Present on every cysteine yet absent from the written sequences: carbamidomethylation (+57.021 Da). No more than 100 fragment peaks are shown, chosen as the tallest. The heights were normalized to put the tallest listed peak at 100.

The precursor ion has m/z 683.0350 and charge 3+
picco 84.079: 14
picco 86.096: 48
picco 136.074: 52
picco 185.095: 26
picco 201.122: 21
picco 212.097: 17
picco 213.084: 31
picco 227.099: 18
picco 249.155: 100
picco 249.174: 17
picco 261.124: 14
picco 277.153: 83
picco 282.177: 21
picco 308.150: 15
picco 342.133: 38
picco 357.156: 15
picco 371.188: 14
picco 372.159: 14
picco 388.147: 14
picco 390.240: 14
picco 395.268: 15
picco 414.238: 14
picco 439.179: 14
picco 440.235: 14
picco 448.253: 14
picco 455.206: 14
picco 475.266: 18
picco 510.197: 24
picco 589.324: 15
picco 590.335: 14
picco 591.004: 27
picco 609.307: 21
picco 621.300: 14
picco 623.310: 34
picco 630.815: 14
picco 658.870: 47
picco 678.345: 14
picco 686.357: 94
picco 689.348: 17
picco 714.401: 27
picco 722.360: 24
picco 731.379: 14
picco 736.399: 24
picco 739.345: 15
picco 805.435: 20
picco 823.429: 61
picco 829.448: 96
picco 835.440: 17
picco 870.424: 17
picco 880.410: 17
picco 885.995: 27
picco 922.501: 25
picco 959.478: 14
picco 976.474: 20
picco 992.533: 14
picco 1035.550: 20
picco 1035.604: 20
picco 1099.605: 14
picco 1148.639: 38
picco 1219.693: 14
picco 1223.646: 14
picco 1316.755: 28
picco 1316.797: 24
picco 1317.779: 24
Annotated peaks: 86.096 (immonium L/I), 136.074 (immonium Y), 201.122 (y2-NH3), 249.155 (a2), 277.153 (b2), 342.133 (internal PDE), 390.240 (b3), 395.268 (internal PAII), 475.266 (y4), 658.870 (y12^2), 686.357 (y6), 714.401 (y13-H2O^2), 823.429 (y7), 829.448 (y15^2), 885.995 (y16^2), 922.501 (y8), 1148.639 (y10), 1219.693 (y11), 1316.755 (y12)
Putative peptide: YILPDEPAIIVHPNWAAK (99%)
Modifications: none | Molecular formula: C98H147N23O25 | Monoisotopic mass: 2046.0938 Da | Mass error: -5.2 ppm | Intensity explained: 51% | Bonds covered: 9 of 17 | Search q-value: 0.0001 | From protein: Cell division cycle and apoptosis regulator protein 1 (CCAR1, Q8IX12) | Location: 721-738 | Organism: Homo sapiens | Neutral mass: 2046.083 Da | Order not fixed by the main ion series: Y1-I2, P4-E6, P13-N14, W15-K18

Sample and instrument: This one is from Homo sapiens. Experimental condition: strain: 585A1 induced pluripotent stem cell line; material: cells. Protease used: trypsin. Measured on TripleTOF 5600.